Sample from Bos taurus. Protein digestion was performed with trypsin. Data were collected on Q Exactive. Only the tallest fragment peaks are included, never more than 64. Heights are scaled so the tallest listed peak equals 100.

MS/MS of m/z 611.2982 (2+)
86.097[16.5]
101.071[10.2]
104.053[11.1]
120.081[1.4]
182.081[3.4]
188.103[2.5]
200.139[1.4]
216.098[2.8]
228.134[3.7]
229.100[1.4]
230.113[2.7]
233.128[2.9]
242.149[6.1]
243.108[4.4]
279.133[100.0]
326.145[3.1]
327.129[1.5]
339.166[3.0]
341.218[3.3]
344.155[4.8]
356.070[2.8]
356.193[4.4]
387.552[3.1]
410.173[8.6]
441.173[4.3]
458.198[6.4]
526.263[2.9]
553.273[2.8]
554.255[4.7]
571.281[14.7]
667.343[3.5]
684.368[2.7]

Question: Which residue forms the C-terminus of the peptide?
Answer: Tyrosine (Y).

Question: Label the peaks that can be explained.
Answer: 182.081 = y1, 279.133 = y2, 410.173 = y3, 216.098 = b2, 344.155 = b3, 458.198 = b4, 571.281 = b5, 684.368 = b6, 326.145 = b3-H2O, 327.129 = b3-NH3, 441.173 = b4-NH3, 553.273 = b5-H2O, 554.255 = b5-NH3, 667.343 = b6-NH3, 188.103 = a2, 200.139 = int. NL-CO, 228.134 = int. NL, 229.100 = int. MP, 230.113 = int. TQ, 242.149 = int. LQ, 243.108 = int. QN, 341.218 = int. NLL, 356.193 = int. QNL, 86.097 = imm(L/I), 101.071 = imm(Q), 104.053 = imm(M)

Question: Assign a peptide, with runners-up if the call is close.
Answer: NTQNLLQMPY - 99%

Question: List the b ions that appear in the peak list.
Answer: b2, b3, b4, b5 and b6.